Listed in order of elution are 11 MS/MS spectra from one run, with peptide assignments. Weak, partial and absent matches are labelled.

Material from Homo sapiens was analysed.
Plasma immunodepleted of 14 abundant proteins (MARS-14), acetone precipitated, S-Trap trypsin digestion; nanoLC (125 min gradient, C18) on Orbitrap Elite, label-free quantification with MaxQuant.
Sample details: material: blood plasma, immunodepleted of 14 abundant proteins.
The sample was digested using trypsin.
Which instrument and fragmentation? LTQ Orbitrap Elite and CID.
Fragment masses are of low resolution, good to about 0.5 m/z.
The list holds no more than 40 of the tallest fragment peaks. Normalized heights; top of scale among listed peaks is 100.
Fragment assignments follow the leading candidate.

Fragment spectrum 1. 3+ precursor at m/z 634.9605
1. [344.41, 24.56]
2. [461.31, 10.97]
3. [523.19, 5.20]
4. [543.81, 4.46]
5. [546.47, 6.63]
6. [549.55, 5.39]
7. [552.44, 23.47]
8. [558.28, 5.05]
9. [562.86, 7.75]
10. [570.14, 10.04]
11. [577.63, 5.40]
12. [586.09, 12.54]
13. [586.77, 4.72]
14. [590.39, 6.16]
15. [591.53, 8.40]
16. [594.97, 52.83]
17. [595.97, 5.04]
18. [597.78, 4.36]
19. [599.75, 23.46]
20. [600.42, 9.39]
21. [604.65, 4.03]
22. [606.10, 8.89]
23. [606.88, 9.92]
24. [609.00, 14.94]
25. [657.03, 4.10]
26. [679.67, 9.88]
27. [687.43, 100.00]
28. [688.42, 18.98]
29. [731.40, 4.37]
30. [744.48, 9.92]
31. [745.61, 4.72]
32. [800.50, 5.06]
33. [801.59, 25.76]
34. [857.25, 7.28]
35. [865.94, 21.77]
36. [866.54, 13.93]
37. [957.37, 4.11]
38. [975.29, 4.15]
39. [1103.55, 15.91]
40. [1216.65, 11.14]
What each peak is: 461.31 (y_4); 590.39 (y_5 +E); 687.43 (y_6 +P); 344.41 (y_6²⁺); 800.50 (y_7 +I); 679.67 (y_12²⁺); 801.59 (y_14²⁺ +DE); 865.94 (y_15²⁺ +E); 546.47 (b_5); 975.29 (b_9); 1103.55 (b_10 +K); 552.44 (b_10²⁺); 1216.65 (b_11 +I); 609.00 (b_11²⁺); 957.37 (b_9-H2O); 688.42 (y_6 iso1)
Candidate: ATEDEGS(+27.99)EQKIPEATNR
Confidence: favoured, 80%
Other possibilities: ATEDEGSEQK(+27.99)IPEATNR - outside chance, 5%
The peaks do not settle the modification site.
Protein match: Antithrombin-III (SERPINC1, P01008)

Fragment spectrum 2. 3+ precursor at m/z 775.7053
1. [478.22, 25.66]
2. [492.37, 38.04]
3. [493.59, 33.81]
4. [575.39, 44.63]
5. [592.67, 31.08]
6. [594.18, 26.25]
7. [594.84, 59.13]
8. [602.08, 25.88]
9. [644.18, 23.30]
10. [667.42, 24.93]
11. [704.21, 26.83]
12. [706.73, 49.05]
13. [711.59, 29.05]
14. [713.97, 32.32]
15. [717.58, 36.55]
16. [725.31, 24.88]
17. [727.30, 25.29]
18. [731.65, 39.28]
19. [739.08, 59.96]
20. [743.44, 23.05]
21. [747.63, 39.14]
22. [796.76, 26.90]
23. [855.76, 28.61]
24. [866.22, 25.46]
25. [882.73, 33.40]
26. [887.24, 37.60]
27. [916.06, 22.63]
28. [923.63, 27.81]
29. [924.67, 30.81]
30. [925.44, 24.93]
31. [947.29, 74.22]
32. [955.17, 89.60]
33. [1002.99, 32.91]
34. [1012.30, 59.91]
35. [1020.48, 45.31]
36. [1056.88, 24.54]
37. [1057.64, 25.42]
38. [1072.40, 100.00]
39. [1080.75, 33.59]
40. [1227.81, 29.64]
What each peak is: 478.22 (y_4); 592.67 (y_11²⁺); 955.17 (y_17²⁺); 717.58 (y_19³⁺ +KL); 924.67 (b_16²⁺); 727.30 (b_19³⁺ +HGH)
Candidate: (+27.99)-FKLDDDLEHQGGHVLDHGHK
Confidence: outside chance, 35%

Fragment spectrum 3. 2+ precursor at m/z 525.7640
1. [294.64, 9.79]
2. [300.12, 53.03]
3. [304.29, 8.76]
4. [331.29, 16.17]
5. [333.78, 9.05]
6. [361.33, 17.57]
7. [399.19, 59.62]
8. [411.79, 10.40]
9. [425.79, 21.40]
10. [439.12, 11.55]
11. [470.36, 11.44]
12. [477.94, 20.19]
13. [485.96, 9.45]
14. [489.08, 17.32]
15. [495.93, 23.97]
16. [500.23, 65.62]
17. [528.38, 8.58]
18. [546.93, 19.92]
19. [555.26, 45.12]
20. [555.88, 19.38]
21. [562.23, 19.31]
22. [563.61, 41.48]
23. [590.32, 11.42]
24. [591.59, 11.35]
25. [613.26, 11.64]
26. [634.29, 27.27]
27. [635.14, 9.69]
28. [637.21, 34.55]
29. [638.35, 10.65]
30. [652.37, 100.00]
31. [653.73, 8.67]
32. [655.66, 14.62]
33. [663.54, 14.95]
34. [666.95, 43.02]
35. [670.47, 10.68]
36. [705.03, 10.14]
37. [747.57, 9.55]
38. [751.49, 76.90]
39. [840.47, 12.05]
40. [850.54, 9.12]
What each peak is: 304.29 (y_2 +ER); 361.33 (y_3 +G); 489.08 (y_4 +Q); 652.37 (y_5 +Y); 751.49 (y_6 +V); 850.54 (y_7 +V); 425.79 (y_7²⁺); 300.12 (b_3 +(+27.99)-ATV); 399.19 (b_4 +V); 562.23 (b_5 +Y); 634.29 (y_5-H2O); 635.14 (y_5-H2O iso1)
Candidate: (+27.99)-ATVVYQGER
Confidence: probable, 90%
Explained intensity: 44%; Cleavages seen: 6 of 8; Protein match: Beta-2-glycoprotein 1 (APOH, P02749)

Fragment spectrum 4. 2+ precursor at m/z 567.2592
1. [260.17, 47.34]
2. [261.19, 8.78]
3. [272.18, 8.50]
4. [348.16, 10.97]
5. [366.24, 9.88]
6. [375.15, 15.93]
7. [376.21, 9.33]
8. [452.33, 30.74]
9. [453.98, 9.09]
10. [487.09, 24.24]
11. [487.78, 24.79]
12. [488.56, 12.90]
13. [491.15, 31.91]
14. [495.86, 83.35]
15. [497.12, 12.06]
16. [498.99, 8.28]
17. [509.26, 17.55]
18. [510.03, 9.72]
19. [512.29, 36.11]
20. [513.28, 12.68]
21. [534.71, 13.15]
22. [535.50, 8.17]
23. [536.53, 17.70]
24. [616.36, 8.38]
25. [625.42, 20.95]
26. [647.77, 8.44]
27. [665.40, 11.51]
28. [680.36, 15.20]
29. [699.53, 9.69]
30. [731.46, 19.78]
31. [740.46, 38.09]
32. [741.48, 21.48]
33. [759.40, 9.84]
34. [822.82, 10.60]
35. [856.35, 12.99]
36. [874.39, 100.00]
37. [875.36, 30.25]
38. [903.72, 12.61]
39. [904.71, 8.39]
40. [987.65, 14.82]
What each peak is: 260.17 (y_2 +LK); 375.15 (y_3 +D); 512.29 (y_4 +H); 625.42 (y_5 +L); 740.46 (y_6 +D); 452.33 (y_7²⁺ +Y); 495.86 (y_8²⁺ +S); 509.26 (b_4); 759.40 (b_6 +LH); 874.39 (b_7 +D); 491.15 (b_4-H2O); 856.35 (b_7-H2O); 366.24 (a_3); 513.28 (y_4 iso1); 741.48 (y_6 iso1); 875.36 (b_7 iso1)
Candidate: (+27.99)-DSYDLHDLK
Confidence: probable, 85%
Explained intensity: 64%; Cleavages seen: 7 of 8; Protein match: Apolipoprotein B-100 (APOB, P04114)

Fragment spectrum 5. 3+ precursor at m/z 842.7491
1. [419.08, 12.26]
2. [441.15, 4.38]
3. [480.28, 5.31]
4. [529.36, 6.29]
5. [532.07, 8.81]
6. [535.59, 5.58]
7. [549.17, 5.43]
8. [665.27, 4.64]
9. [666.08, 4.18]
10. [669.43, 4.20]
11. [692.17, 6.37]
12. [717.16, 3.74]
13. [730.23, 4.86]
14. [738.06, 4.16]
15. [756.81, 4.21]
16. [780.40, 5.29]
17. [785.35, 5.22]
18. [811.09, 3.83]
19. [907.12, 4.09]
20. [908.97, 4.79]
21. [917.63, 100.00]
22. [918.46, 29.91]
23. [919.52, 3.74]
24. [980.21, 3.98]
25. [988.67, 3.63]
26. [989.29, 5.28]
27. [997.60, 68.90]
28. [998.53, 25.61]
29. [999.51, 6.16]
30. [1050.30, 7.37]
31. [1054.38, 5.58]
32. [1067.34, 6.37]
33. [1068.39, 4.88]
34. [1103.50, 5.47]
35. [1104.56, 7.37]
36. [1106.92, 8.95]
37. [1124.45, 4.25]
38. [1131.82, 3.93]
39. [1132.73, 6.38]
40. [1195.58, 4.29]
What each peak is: 529.36 (y_5); 692.17 (y_6 +Y); 980.21 (y_8 +C(+57.02)Q); 1067.34 (y_9 +S); 1195.58 (y_10 +Q); 785.35 (y_14²⁺); 730.23 (b_14²⁺); 917.63 (b_17²⁺ +SC(+57.02)Q); 1106.92 (b_20²⁺ +YTL); 1068.39 (y_9 iso1)
Candidate: GMTRPLSTLISSSQSC(+57.02)QYTLD(-18.01)AK
Confidence: outside chance, 30%
Other possibilities: GMTRPLSTLISSSQSC(+57.02)QYT(-18.01)LDAK - outside chance, 5%
The peaks do not settle the modification site.

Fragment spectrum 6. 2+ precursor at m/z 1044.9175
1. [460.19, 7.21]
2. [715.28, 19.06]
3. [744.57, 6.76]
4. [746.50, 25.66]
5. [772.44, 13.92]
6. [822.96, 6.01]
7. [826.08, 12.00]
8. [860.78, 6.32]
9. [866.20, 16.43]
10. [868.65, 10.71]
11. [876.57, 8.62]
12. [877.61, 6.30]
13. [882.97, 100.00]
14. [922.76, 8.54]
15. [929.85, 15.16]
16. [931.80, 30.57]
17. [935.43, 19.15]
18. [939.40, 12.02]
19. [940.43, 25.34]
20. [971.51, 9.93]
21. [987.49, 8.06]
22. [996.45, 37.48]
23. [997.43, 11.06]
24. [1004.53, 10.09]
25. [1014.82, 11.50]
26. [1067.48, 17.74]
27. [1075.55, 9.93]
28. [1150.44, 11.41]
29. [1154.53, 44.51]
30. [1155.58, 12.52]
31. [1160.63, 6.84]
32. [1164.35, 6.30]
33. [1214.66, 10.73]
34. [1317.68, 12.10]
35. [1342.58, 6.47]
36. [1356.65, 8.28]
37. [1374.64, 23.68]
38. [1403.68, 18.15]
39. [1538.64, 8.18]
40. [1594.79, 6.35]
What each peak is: 939.40 (y_8); 996.45 (y_9 +G); 1067.48 (y_10 +A); 1154.53 (y_11 +S); 1317.68 (y_12 +Y); 1374.64 (y_13 +G); 744.57 (y_14²⁺ +L); 931.80 (y_17²⁺ +SC(+57.02)Q); 715.28 (b_6); 772.44 (b_7 +G); 935.43 (b_8 +Y); 1150.44 (b_11 +SAG); 1538.64 (b_14 +PC(+57.02)M); 1356.65 (y_13-H2O); 971.51 (y_18-H2O²⁺); 1075.55 (b_10-H2O); 997.43 (y_9 iso1); 1155.58 (y_11 iso1)
Candidate: ED(-18.01)SC(+57.02)QLGYSAGPC(+57.02)MGMTSR
Confidence: uncertain, 60%
Other possibilities: EDS(-18.01)C(+57.02)QLGYSAGPC(+57.02)MGMTSR - outside chance, 15%; E(-18.01)DSC(+57.02)QLGYSAGPC(+57.02)MGMTSR - outside chance, 10%
The peaks do not settle the modification site.
Protein match: Protein AMBP (AMBP, P02760)

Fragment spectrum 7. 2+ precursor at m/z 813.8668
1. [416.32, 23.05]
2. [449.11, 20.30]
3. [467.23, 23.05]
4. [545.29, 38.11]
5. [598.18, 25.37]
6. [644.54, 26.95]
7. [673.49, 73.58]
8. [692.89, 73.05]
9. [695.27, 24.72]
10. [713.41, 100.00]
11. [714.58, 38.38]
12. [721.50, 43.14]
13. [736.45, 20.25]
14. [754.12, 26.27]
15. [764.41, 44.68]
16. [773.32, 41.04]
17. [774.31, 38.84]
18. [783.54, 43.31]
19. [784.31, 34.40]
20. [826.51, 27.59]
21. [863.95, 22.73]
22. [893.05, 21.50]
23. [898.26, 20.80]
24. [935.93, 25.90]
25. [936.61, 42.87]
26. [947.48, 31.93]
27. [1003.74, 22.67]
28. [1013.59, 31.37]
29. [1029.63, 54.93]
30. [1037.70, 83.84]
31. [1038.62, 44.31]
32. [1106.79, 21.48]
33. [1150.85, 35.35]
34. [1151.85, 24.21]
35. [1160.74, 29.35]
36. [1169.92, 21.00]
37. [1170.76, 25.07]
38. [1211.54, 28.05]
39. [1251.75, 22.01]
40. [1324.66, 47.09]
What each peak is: 416.32 (y_3 +LQR); 545.29 (y_4 +E); 673.49 (y_5 +Q); 1029.63 (y_8 +DIQ); 1160.74 (y_9 +M); 467.23 (b_3 +(+27.99)-M(+15.99)YQ); 598.18 (b_4 +M); 713.41 (b_5 +D); 826.51 (b_6 +I); 1211.54 (b_9 +QQE); 1324.66 (b_10 +L); 695.27 (b_5-H2O); 449.11 (b_3-H2O or y_7-H2O²⁺); 714.58 (b_5 iso1)
Candidate: (+27.99)-M(+15.99)YQMDIQQELQR
Confidence: probable, 85%
Explained intensity: 38%; Cleavages seen: 8 of 11; Protein match: Apolipoprotein B-100 (APOB, P04114)

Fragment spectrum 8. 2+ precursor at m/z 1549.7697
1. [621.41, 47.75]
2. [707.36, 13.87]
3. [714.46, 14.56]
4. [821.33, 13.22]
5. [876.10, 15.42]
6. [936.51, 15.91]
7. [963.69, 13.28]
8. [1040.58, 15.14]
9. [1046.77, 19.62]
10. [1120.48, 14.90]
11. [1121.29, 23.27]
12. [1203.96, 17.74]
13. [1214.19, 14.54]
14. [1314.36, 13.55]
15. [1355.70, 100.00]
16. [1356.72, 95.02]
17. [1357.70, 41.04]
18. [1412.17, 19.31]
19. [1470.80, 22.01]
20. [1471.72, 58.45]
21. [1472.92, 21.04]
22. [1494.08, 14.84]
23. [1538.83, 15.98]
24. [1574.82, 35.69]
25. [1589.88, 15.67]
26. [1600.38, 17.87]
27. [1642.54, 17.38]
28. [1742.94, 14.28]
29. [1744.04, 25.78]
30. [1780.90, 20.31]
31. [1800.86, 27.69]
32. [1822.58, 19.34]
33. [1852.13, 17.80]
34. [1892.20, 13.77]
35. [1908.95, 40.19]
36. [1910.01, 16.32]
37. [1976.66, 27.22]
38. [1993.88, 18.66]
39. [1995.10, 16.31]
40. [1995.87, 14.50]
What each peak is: 621.41 (y_5); 821.33 (y_7 +LS); 936.51 (y_8 +D); 1355.70 (y_12); 1470.80 (y_13 +D); 963.69 (y_17²⁺); 1120.48 (y_20²⁺ +LLS); 1742.94 (b_15); 1780.90 (y_16-NH3); 1908.95 (y_17-NH3); 1538.83 (b_13-H2O); 1356.72 (y_12 iso1); 1910.01 (y_17-NH3 iso1)
Candidate: LQETSNWLLSQQQADGSFQDLSPVIHR with an M+1 precursor
Confidence: favoured, 75%

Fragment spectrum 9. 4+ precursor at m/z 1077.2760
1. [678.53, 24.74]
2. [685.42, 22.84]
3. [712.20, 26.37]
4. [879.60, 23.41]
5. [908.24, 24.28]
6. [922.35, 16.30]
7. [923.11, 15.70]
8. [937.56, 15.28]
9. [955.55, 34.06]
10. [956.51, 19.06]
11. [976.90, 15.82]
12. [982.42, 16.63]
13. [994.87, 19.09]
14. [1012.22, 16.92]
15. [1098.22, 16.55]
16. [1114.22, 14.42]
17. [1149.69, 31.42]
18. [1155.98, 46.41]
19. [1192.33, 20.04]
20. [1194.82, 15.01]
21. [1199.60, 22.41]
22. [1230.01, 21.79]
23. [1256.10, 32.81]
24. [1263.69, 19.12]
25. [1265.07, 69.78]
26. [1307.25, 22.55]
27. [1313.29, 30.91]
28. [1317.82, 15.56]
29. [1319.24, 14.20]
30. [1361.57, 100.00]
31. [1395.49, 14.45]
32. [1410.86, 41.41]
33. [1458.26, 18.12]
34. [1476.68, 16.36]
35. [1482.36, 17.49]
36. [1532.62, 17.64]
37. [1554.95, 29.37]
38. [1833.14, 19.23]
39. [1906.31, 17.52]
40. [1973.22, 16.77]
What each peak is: 678.53 (y_6); 1317.82 (y_11); 922.35 (y_16²⁺); 1192.33 (y_20²⁺); 1256.10 (y_21²⁺ +K); 1361.57 (y_23²⁺ +PL); 908.24 (y_23³⁺); 1410.86 (y_24²⁺ +V); 1155.98 (y_30³⁺); 1265.07 (y_33³⁺ +PDD); 955.55 (b_8); 1199.60 (b_10 +PF); 937.56 (b_8-H2O); 956.51 (b_8 iso1)
Candidate: (+27.99)-TC(+57.02)PKPDDLPFSTVVPLKTFYEPGEEITYSC(+57.02)KPGYVSR
Confidence: outside chance, 30%

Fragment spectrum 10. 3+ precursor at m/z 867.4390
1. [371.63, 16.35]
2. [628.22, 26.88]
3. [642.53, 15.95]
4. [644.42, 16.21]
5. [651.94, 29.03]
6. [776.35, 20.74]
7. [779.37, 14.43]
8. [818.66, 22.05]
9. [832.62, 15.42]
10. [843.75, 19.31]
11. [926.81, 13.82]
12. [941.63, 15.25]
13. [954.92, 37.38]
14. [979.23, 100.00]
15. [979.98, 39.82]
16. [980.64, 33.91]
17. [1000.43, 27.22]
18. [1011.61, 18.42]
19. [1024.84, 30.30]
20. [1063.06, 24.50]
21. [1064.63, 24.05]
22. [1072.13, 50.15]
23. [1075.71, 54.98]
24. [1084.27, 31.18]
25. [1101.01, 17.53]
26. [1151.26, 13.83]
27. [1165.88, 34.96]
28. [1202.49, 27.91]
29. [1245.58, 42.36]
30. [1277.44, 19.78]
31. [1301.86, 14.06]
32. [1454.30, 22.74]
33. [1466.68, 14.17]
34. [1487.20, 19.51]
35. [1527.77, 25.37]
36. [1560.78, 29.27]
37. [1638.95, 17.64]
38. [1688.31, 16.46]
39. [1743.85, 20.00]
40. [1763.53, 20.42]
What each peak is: 1301.86 (y_12); 979.23 (y_18²⁺); 1084.27 (y_20²⁺ +PI); 644.42 (b_5); 371.63 (b_6²⁺ +P); 1527.77 (b_14); 1072.13 (b_19²⁺); 1101.01 (b_20²⁺ +G); 1063.06 (b_19-H2O²⁺); 642.53 (y_6 or y_12-H2O²⁺)
Candidate: (+27.99)-KYNPIPSVQLMGNGFHFLAGEPR
Confidence: outside chance, 35%

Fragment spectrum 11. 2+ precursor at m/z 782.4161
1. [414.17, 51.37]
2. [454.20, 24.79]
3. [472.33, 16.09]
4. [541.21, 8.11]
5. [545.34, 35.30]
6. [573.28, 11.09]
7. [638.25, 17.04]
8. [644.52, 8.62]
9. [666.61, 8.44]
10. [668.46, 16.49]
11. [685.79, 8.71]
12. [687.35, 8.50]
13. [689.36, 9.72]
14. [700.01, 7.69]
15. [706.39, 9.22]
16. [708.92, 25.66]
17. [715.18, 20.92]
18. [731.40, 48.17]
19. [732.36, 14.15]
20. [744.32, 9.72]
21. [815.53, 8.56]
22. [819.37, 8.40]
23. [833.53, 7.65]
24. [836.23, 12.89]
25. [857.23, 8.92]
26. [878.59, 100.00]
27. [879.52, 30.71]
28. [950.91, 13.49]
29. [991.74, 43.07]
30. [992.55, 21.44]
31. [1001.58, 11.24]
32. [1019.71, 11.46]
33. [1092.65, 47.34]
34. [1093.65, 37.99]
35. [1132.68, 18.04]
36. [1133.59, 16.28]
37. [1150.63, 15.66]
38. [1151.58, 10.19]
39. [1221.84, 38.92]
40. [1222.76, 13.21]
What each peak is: 414.17 (y_4); 545.34 (y_5 +M); 644.52 (y_6 +V); 731.40 (y_7 +S); 878.59 (y_8 +F); 991.74 (y_9 +L); 1092.65 (y_10 +T); 1221.84 (y_11 +E); 472.33 (b_3 +(+27.99)-WKE); 573.28 (b_4 +T); 833.53 (b_6 +LF); 1019.71 (b_8 +SV); 1150.63 (b_9 +M); 454.20 (b_3-H2O); 668.46 (b_5-H2O); 815.53 (b_6-H2O); 1001.58 (b_8-H2O); 1132.68 (b_9-H2O); 732.36 (y_7 iso1); 879.52 (y_8 iso1); 992.55 (y_9 iso1); 1093.65 (y_10 iso1); 1151.58 (b_9 iso1); 1222.76 (y_11 iso1)
Candidate: (+27.99)-WKETLFSVMPGLK
Confidence: uncertain, 45%
Other possibilities: WK(+27.99)ETLFSVMPGLK - uncertain, 45%
The peaks do not settle the modification site.
Protein match: Inter-alpha-trypsin inhibitor heavy chain H4 (ITIH4, Q14624)